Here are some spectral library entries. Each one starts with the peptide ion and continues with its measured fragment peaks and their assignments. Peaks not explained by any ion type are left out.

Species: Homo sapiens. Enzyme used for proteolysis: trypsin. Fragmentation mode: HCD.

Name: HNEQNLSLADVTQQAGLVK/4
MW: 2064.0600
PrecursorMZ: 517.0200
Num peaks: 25
110.072 244 imm H
129.102 261 y_1-H2O
130.086 105 y_1-NH3
147.113 277 y_1
246.181 185 y_2
252.108 324 b_2
270.180 87 int. GLV
272.158 531 int. SLA
300.155 88 int. LAD
312.127 80 b_5++
363.141 84 b_3-H2O
381.153 182 b_3
387.187 176 int. SLAD
416.286 207 y_4
487.324 321 y_5
509.212 316 b_4
598.359 197 y_6-NH3
615.380 254 y_6
623.252 999 b_5
726.415 72 y_7-NH3
736.338 112 b_6
743.441 81 y_7
805.354 108 b_7-H2O
823.372 68 b_7
844.486 234 y_8
ID confidence: 99%

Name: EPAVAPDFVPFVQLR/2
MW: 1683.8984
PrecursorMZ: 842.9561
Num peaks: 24
101.071 35 imm Q
120.081 91 imm F
143.118 169 int. AV-CO
169.097 49 int. PA
171.113 28 int. AV
175.120 33 y_1
185.090 24 int. PD-CO
199.108 37 a_2
209.091 29 b_2-H2O
213.086 44 int. PD
227.103 25 b_2
268.167 86 int. PAV
298.139 98 b_3
360.155 101 int. PDF
379.196 260 b_4-H2O
397.204 47 b_4
450.234 105 b_5-H2O
468.247 118 b_5
759.448 330 y_6
858.512 53 y_7
1005.576 136 y_8
1217.664 999 y_10
1288.698 457 y_11
1458.798 44 y_13
ID confidence: 99%